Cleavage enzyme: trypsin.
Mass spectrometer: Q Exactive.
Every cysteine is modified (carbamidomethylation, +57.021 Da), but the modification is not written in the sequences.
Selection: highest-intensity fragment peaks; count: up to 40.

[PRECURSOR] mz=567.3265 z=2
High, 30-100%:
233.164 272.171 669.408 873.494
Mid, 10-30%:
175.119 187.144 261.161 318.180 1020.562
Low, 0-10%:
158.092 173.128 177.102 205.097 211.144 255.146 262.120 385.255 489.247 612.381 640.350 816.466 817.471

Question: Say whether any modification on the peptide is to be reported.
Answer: No reportable modification.

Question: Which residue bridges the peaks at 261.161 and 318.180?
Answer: The spacing comes out at 57.019. That corresponds to glycine (G), residue mass 57.021.

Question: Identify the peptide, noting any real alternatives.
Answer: LFGFGNLIPR - 0.99

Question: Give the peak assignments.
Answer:
175.12: y1+
272.17: y2+
385.26: y3+
612.38: y5+
669.41: y6+
816.47: y7+
873.49: y8+
1020.56: y9+
261.16: b2+
318.18: b3+
158.09: y1-NH3+
255.15: y2-NH3+
233.16: a2+
177.10: int(FG-CO)
205.10: int(FG)
211.14: int(IP)
262.12: int(GFG)
817.47: y7+ 13C

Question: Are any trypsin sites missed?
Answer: No, none.

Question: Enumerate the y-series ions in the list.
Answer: y1, y2, y3, y5, y6, y7, y8 and y9.

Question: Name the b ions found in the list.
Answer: b2 and b3.